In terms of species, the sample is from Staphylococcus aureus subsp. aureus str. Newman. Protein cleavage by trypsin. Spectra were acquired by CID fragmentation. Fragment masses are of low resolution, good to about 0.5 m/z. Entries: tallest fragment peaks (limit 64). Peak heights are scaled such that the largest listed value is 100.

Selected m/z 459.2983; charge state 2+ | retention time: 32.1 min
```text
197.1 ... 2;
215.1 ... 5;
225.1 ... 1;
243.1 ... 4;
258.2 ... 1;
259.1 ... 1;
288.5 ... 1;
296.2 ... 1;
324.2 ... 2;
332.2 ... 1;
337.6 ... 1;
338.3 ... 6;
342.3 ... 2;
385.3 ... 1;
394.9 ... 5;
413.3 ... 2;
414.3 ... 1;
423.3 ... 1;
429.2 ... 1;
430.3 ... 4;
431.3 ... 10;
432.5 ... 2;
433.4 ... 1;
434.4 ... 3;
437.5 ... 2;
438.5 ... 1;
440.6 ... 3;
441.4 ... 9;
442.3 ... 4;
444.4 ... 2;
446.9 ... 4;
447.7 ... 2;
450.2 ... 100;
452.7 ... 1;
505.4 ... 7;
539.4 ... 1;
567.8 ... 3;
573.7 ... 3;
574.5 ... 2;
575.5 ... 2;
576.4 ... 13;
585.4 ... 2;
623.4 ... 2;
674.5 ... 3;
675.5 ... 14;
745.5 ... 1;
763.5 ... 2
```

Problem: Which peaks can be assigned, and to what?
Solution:
ion	m/z
y3 +LR[Label:13C(6)15N(4)]K[Label:13C(6)15N(2)]	434.4
y4 +A	505.4
y5 +A	576.4
y6 +V	675.5
y6++	338.3
y7++ +I	394.9
b2 +EI	243.1
b7	763.5
b3-H2O	324.2
a2	215.1
precursor-H2O++	450.2

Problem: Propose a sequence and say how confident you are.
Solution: EIVAALR[Label:13C(6)15N(4)]K[Label:13C(6)15N(2)] (99%)

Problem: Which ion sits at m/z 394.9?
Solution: m/z 394.9 is y7++: the last 7 residues (IVAALRK), charge 2+.